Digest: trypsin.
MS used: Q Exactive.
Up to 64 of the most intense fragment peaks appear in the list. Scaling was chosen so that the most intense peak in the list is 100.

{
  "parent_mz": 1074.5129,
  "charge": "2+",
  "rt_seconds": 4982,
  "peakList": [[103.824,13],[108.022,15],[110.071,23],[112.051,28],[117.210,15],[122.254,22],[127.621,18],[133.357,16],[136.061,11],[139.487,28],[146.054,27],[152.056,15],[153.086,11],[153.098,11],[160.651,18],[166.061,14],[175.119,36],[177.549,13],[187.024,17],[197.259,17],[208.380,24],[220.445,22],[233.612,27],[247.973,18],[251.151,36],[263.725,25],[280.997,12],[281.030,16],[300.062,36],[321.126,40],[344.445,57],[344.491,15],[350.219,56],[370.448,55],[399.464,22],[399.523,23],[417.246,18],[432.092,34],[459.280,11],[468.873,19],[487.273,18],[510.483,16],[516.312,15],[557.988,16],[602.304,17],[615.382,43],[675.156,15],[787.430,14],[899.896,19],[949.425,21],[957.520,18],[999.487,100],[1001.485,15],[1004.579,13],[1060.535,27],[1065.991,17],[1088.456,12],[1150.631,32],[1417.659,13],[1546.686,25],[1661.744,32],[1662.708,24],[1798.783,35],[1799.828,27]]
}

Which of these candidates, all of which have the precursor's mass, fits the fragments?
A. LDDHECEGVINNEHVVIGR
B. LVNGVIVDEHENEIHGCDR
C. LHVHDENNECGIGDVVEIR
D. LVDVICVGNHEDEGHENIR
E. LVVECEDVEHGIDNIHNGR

Candidate C, LHVHDENNECGIGDVVEIR. The matched b and y ions number 2 for A, 1 for B, 18 for C, 1 for D and 1 for E.

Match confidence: very strong, 99%
Peaks accounted for:
mz,ion
175.119,y1
417.246,y3
516.312,y4
615.382,y5
787.430,y7
957.520,y9
1060.535,y10
1417.659,y13
1546.686,y14
1661.744,y15
1798.783,y16
899.896,y16(2+)
949.425,y17(2+)
251.151,b2
350.219,b3
487.273,b4
602.304,b5
1088.456,b9
459.280,a4
1065.991,parent-NH3(2+)
110.071,immonium H